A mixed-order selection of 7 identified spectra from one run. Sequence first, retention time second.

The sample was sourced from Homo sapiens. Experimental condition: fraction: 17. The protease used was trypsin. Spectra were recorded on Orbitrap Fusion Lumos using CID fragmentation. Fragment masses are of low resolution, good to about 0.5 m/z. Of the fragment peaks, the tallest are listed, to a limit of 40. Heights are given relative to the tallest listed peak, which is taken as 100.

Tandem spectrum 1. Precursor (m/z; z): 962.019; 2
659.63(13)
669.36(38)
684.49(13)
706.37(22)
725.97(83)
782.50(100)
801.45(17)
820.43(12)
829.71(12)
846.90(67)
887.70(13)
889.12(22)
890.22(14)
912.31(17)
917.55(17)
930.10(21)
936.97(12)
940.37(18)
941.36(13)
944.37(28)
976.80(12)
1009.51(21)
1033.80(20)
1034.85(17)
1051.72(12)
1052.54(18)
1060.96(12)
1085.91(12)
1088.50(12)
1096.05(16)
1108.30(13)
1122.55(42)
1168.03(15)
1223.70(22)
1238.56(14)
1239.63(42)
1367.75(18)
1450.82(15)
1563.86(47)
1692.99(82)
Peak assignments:
  801.45 y8
  1009.51 b6
  1122.55 b7
  1223.70 b8
  1450.82 b11
  1563.86 b12
  1692.99 b13
Best hit: [+229.1629]-FLEVQYLTGGLIEPD (firm)
Recorded at 156.3 min

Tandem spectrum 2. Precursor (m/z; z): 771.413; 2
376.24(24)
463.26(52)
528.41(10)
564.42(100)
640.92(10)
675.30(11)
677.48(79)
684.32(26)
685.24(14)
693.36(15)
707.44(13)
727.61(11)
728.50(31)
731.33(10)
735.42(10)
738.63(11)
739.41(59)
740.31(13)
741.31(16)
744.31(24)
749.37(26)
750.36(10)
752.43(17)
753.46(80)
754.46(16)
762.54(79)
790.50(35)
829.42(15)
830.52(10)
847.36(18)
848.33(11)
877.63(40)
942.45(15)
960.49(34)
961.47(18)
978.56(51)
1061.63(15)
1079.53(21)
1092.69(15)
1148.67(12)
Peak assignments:
  376.24 y1
  463.26 y2
  564.42 y3
  677.48 y4
  790.50 y5
  877.63 y6
  1092.69 y8
  640.92 y10++
  752.43 b8
  1079.53 b11
  735.42 b8-NH3
  847.36 b9-H2O
  960.49 b10-H2O
  1061.63 b11-H2O
  1148.67 b12-H2O
  978.56 y7 or b10
  762.54 precursor-H2O++
  848.33 b9-H2O iso1
Best hit: SSSSTNTSLLTSK[+229.1629] (firm)
Recorded at 44.2 min

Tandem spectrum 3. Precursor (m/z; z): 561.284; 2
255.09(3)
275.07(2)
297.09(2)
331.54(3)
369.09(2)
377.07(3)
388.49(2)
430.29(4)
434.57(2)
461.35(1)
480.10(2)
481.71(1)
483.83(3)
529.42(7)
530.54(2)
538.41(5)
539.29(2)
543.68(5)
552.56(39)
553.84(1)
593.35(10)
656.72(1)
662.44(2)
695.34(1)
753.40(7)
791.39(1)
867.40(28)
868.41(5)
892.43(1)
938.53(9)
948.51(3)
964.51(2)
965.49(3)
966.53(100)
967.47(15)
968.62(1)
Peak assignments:
  255.09 y2
  529.42 y4
  430.29 b2
  593.35 b3
  753.40 b4
  867.40 b5
  966.53 b6
  948.51 b6-H2O
  938.53 a6
  552.56 precursor-H2O++
  530.54 y4 iso1
  868.41 b5 iso1
  967.47 b6 iso1
Best hit: [+229.1629]-TVYC[+57.0215]NVH (firm)
Recorded at 29.0 min

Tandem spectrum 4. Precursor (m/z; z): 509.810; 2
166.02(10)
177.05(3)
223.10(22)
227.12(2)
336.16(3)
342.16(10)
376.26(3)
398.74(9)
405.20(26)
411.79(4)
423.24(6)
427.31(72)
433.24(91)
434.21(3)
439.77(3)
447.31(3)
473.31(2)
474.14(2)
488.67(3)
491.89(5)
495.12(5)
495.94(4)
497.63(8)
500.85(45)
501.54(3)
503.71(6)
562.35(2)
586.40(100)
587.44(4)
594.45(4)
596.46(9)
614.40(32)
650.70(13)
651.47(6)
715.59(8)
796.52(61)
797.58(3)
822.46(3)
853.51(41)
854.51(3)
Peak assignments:
  166.02 y1
  223.10 y2
  336.16 y3
  433.24 y4
  473.31 b3
  586.40 b4
  796.52 b6
  853.51 b7
  500.85 precursor-H2O++
  434.21 y4 iso1
  587.44 b4 iso1
  797.58 b6 iso1
  854.51 b7 iso1
Best hit: [+229.1629]-GVSLPLGF (firm)
Recorded at 128.6 min

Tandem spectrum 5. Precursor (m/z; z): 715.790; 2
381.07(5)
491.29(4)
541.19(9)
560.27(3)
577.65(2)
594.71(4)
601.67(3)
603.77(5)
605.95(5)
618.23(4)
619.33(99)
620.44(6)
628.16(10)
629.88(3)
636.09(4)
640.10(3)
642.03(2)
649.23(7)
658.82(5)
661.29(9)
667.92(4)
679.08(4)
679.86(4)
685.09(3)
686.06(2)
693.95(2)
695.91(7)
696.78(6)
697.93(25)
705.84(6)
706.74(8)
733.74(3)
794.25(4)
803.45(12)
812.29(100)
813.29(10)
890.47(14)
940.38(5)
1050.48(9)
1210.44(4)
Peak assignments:
  381.07 y3
  541.19 y4
  628.16 y5
  812.29 y7
  940.38 y8
  491.29 b3
  619.33 b4
  803.45 b6
  890.47 b7
  1050.48 b8
  1210.44 b9
  794.25 y7-H2O
  620.44 b4 iso1
  813.29 y7 iso1
Best hit: [+229.1629]-SSSQPSSC[+57.0215]C[+57.0215]SD (firm)
Recorded at 11.2 min

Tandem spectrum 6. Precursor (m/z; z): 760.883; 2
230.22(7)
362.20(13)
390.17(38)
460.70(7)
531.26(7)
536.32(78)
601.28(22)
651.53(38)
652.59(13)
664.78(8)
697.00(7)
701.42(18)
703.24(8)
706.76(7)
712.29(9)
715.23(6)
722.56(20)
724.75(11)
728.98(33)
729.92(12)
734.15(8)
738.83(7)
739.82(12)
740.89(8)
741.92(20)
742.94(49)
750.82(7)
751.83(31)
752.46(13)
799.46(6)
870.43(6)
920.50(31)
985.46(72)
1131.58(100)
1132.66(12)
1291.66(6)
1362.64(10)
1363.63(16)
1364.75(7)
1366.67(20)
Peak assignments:
  536.32 y2
  651.53 y3
  722.56 y4
  920.50 y6
  460.70 y6++
  1131.58 y8
  390.17 b1
  601.28 b3
  799.46 b5
  870.43 b6
  985.46 b7
  362.20 a1
  751.83 precursor-H2O++
  652.59 y3 iso1
  1132.66 y8 iso1
Best hit: [+229.1629]-C[+57.0215]PNPTADC[+57.0215]K[+229.1629] (firm)
Recorded at 31.7 min

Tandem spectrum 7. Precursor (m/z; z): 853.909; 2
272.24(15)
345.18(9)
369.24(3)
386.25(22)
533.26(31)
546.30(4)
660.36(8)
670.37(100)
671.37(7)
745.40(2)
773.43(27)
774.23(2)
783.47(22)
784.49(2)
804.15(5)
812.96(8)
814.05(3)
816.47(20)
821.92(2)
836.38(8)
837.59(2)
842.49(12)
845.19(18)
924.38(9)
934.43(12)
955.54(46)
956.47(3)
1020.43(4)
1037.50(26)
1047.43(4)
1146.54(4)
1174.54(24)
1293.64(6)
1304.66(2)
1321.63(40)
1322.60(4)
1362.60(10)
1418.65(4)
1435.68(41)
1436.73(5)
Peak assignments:
  272.24 y2
  386.25 y3
  533.26 y4
  670.37 y5
  783.47 y6
  934.43 y7
  1047.43 y8
  1362.60 y11
  345.18 b1
  546.30 b3
  660.36 b4
  773.43 b5
  924.38 b6
  1037.50 b7
  1174.54 b8
  1321.63 b9
  1435.68 b10
  369.24 y3-NH3
  1020.43 b7-NH3
  1304.66 b9-NH3
  1418.65 b10-NH3
  745.40 a5
  1146.54 a8
  1293.64 a9
  845.19 precursor-H2O++
  671.37 y5 iso1
  774.23 b5 iso1
  784.49 y6 iso1
  1322.60 b9 iso1
  1436.73 b10 iso1
Best hit: [+229.1629]-DSNNLC[+47.9847]LHFNPR (good)
Recorded at 67.0 min